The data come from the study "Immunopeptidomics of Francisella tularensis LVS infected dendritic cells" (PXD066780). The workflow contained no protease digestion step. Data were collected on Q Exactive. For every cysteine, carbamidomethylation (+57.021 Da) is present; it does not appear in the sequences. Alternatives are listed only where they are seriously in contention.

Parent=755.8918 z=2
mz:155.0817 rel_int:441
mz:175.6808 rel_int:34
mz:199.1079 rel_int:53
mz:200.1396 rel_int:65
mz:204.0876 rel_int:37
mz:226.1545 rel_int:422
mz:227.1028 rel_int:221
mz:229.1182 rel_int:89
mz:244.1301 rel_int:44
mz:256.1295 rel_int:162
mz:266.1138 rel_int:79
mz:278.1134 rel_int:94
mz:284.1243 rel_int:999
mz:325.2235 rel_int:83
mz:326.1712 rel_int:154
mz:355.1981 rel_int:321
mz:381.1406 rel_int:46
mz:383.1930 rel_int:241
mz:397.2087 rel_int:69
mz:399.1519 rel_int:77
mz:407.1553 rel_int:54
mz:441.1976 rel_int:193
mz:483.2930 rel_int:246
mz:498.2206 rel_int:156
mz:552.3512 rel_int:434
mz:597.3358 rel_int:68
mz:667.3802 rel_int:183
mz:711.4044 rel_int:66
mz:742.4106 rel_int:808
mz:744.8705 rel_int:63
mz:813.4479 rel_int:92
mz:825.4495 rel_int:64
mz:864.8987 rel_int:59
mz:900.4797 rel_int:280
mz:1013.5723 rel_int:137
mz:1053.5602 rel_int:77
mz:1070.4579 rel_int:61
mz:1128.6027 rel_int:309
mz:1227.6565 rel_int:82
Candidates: {"GPEVDISAPKVNIDG": "99%"}
Modifications: none | Calculated mass: 1509.7675 Da | Error: +1.0 ppm | Explained intensity: 79% | Bonds covered: 7 of 14 | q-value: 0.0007 | Precursor neutral mass: 1509.769 Da
Labelled peaks:
742.4106 y_7
813.4479 y_8
900.4797 y_9
1013.5723 y_10
1227.6565 y_12
155.0817 b_2
284.1243 b_3
383.1930 b_4
498.2206 b_5
266.1138 b_3-H2O
256.1295 a_3
355.1981 a_4
199.1079 int. PE-CO
226.1545 int. PK
227.1028 int. PE
229.1182 int. EV
325.2235 int. PKV
326.1712 int. PEV
441.1976 int. PEVD
552.3512 int. PKVNI
667.3802 int. PKVNID